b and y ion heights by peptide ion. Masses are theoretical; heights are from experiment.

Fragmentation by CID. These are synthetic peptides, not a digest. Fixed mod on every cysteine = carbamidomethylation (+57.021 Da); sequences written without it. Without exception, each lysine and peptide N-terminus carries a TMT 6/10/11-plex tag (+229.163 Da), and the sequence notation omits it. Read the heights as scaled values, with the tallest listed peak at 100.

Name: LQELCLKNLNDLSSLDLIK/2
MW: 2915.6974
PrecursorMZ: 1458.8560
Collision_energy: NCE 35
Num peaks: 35
471.313 2 b2+
489.360 5 y2+
600.355 8 b3+
602.444 58 y3+
713.440 7 b4+
717.471 7 y4+
785.973 2 b9++
830.555 6 y5+
873.470 22 b5+
900.508 14 b11++
917.587 10 y6+
957.050 10 b12++
986.554 12 b6+
1000.566 6 b13++
1004.619 26 y7+
1100.624 8 b15++
1102.640 2 y15++
1117.703 83 y8+
1158.138 80 b16++
1159.182 39 y16++
1214.680 56 b17++
1223.703 7 y17++
1232.730 12 y9+
1271.222 24 b18++
1287.733 4 y18++
1343.812 46 b7+
1346.773 37 y10+
1459.857 3 y11+
1570.939 20 b9+
1573.900 28 y12+
1684.982 32 b10+
1800.009 100 b11+
1913.093 20 b12+
1931.158 12 y13+
2000.125 7 b13+

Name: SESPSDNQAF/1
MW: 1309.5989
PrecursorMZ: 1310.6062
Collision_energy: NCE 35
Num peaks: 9
446.245 9 b2+
533.277 14 b3+
717.362 5 b5+
778.337 9 y7+
832.389 100 b6+
865.369 4 y8+
946.432 15 b7+
1074.490 40 b8+
1145.527 43 b9+

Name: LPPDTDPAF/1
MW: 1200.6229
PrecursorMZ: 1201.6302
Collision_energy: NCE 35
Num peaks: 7
343.254 2 b1+
652.387 23 b4+
753.434 2 b5+
762.330 2 y7+
859.383 100 y8+
868.461 85 b6+
1036.551 7 b8+

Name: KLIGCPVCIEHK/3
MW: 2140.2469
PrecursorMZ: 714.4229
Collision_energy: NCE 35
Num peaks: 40
257.171 5 y2++
294.218 4 b1++
321.692 3 y3++
350.760 10 b2++
376.276 41 y1+
378.234 2 y4++
407.302 15 b3++
435.812 7 b4++
458.250 17 y5++
507.784 2 y6++
513.335 62 y2+
515.828 70 b5++
556.310 36 y7++
564.354 13 b6++
587.428 10 b1+
613.888 78 b7++
636.326 9 y8++
642.377 47 y3+
664.836 18 y9++
693.904 100 b8++
700.512 16 b2+
721.378 1 y10++
750.446 32 b9++
755.461 30 y4+
777.920 4 y11++
813.596 10 b3+
814.967 50 b10++
870.618 9 b4+
883.497 27 b11++
915.492 40 y5+
1014.560 6 y6+
1030.648 15 b5+
1111.613 16 y7+
1127.701 3 b6+
1226.770 10 b7+
1271.644 8 y8+
1328.665 4 y9+
1386.800 1 b8+
1499.884 1 b9+
1628.927 3 b10+

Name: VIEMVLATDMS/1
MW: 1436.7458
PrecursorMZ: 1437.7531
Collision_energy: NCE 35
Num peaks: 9
442.323 3 b2+
571.365 20 b3+
702.406 27 b4+
801.474 55 b5+
914.558 67 b6+
985.595 69 b7+
1086.643 29 b8+
1201.670 100 b9+
1332.710 45 b10+